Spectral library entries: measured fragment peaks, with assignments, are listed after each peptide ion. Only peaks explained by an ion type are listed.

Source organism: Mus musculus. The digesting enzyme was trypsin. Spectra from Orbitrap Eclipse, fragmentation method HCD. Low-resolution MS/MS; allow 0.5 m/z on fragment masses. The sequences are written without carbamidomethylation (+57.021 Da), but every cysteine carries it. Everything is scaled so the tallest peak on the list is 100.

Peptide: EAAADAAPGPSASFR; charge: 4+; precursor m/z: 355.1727
[481.23:100] <y10++>
[201.15:89] <b2+>
[480.25:43] <y4+>
[410.16:12] <y8++>
[409.20:10] <y3+>
[183.11:4] <b2-H2O+>
How sure: 95%

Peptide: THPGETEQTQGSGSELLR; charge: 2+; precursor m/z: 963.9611
[844.94:100] <y16++>
[955.05:26] <precursor-H2O++>
[239.13:22] <b2+>
[1047.35:11] <y10+>
[913.50:8] <y17++>
[522.22:8] <b5+>
[946.39:7] <y9+>
[929.41:6] <y9-NH3+>
[761.26:5] <y7+>
How sure: 99%

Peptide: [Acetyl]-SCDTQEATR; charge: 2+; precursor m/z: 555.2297
[820.51:100] <y7+>
[705.41:72] <y6+>
[276.09:65] <y2+>
[476.29:54] <y4+>
[604.33:43] <y5+>
[490.86:40] <y8++>
[347.18:38] <y3+>
[272.07:33] <b2-H2O+>
[506.05:22] <b4+>
[546.15:21] <precursor-H2O++>
[980.43:15] <y8+>
[587.28:14] <y5-NH3+>
[289.99:13] <b2+>
[763.36:11] <b6+>
[405.08:10] <b3+>
[387.10:9] <b3-H2O+>
[687.35:9] <y6-H2O+>
How sure: 99%